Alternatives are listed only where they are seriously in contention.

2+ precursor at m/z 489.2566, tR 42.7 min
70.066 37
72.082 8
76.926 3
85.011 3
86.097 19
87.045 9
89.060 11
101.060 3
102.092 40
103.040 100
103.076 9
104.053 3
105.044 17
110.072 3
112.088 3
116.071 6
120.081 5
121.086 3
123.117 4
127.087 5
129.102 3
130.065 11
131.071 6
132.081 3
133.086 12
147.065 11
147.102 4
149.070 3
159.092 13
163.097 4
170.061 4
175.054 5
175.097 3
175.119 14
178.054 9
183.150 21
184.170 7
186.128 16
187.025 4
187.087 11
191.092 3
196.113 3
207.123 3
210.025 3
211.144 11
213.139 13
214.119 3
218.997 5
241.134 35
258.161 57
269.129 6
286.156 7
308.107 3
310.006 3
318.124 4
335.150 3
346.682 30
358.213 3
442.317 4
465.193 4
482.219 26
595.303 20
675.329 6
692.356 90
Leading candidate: WVPLFC[Carbamidomethyl]R (99%)
Modified residues: carbamidomethylation on C6 | Chemical formula: C47H68N12O9S | Intensity explained: 48% | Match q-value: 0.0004 | Protein: Uncharacterized protein (NITINOP_3304, A0A0S4L0U7) | Protein positions: 221-227 | Protein's organism: Candidatus Nitrospira | Measured neutral mass: 976.499 Da | Residues the ladder does not order: W1-V2
Fragment matches:
70.066: immonium P
72.082: immonium V
86.097: immonium L/I
112.088: immonium R-17
120.081: immonium F
159.092: immonium W
175.119: y1
183.150: internal-PL-28
211.144: internal-PL
258.161: a2
286.156: b2
308.107: internal-FC[Carbamidomethyl]
318.124: y2-17
335.150: y2
346.682: y5(2+)
358.213: internal-PLF
465.193: y3-17
482.219: y3
595.303: y4
675.329: y5-17
692.356: y5

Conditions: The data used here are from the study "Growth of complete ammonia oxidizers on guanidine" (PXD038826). Species: Candidatus Nitrospira inopinata. The peptides come from proteins digested with trypsin. The mass spectrometer used was Q Exactive HF, with HCD as the fragmentation method.